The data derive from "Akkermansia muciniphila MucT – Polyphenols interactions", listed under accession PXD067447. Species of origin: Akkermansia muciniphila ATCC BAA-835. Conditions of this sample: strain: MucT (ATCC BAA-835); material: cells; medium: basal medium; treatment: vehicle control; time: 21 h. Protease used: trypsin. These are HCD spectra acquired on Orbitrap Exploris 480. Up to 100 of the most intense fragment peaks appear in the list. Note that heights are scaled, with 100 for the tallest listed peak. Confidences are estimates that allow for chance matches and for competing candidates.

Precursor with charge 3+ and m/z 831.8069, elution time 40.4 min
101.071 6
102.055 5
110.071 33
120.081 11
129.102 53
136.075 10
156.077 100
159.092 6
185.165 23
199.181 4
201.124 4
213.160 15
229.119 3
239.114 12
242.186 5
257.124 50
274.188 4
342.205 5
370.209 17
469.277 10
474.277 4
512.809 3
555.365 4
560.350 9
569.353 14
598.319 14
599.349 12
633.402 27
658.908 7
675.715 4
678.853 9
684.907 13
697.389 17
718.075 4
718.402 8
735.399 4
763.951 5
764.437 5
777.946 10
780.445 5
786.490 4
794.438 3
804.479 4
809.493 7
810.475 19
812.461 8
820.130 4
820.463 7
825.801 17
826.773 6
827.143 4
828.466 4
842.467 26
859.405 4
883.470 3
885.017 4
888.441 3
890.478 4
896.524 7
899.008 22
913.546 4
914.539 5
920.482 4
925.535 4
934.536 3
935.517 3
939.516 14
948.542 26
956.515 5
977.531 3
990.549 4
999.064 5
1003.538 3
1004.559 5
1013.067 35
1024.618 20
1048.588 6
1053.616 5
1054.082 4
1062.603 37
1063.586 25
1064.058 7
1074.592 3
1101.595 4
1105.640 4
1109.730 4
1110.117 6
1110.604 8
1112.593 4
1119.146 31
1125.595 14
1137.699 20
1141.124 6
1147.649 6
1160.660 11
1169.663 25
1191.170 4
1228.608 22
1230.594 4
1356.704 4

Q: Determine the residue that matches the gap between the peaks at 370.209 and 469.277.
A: Spacing 99.068 -> valine (V), residue mass 99.068.

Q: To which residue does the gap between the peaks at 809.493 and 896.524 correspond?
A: The interval measures 87.031 and matches serine (S), residue mass 87.032.

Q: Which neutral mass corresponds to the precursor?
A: The value is 2492.399 Da, the product of (m/z − 1.00728) and 3.

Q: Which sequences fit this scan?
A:
1. IVETRPLSKLKCWELVEVLTH (90%)

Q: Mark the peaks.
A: imm. E = 102.055, imm. H = 110.071, y1 = 156.077, imm. W = 159.092, a2 = 185.165, internal-LS = 201.124, b2 = 213.160, internal-VE = 229.119, y2-18 = 239.114, internal-KL = 242.186, y2 = 257.124, b3 = 342.205, y3 = 370.209, y4 = 469.277, b9^2+ = 512.809, b10-18^2+ = 560.350, b10^2+ = 569.353, y5 = 598.319, b5 = 599.349, b11^2+ = 633.402, y11^2+ = 678.853, b12^2+ = 684.907, y6 = 697.389, y18^3+ = 718.075, y12^2+ = 735.399, b13^2+ = 777.946, b7 = 809.493, y7 = 810.475, parent-18^3+ = 825.801, b14^2+ = 842.467, b8 = 896.524, b15^2+ = 899.008, y8 = 939.516, b16^2+ = 948.542, b17-17^2+ = 1004.559, b17^2+ = 1013.067, b9 = 1024.618, b18-17^2+ = 1054.082, b18^2+ = 1062.603, b19^2+ = 1119.146, y9 = 1125.595, b10 = 1137.699, y19^2+ = 1141.124, b20-18^2+ = 1160.660, b20^2+ = 1169.663, y10 = 1228.608, y11 = 1356.704